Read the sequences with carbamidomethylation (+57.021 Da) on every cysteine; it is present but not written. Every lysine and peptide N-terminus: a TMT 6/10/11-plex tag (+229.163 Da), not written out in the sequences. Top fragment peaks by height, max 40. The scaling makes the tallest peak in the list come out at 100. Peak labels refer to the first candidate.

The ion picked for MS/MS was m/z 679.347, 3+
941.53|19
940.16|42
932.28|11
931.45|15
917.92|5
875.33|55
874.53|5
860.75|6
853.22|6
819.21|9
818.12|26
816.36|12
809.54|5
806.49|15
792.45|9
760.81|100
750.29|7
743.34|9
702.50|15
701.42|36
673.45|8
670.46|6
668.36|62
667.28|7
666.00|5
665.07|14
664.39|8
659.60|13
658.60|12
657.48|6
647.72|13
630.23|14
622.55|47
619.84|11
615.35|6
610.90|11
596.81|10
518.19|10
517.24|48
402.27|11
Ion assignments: 701.42 y5; 816.36 y6 +D; 647.72 y11++; 760.81 y13++ +LL; 818.12 y14++ +D; 402.27 b2 +GD; 517.24 b3 +D; 630.23 b4 +L; 743.34 b5 +L; 610.90 b10++; 668.36 b11++ +D; 750.29 b12++ +Y; 806.49 b13++ +I; 931.45 b15++ +HI; 875.33 y15++ or b14++; 673.45 p-H2O+++; 518.19 b3 iso1; 702.50 y5 iso1
Top hit: GDDLLPAGTEDYIHIR with a sodium ion in place of a proton (+21.982 Da) (unlocalised) (90%)
Measured neutral mass: 2035.019 Da

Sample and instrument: Species listed for the study: Homo sapiens and Mus musculus. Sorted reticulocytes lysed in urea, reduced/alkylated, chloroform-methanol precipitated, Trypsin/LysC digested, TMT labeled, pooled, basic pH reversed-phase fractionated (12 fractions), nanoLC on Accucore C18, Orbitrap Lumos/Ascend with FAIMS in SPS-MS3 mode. The sample: material: sorted blood reticulocytes; method: TMT multiplexed, SPS-MS3 with FAIMS; fraction: BPRP fraction 09. Digestion of the proteins employed trypsin. The fragments were produced by CID. The fragment scans are low resolution (about ±0.5 m/z).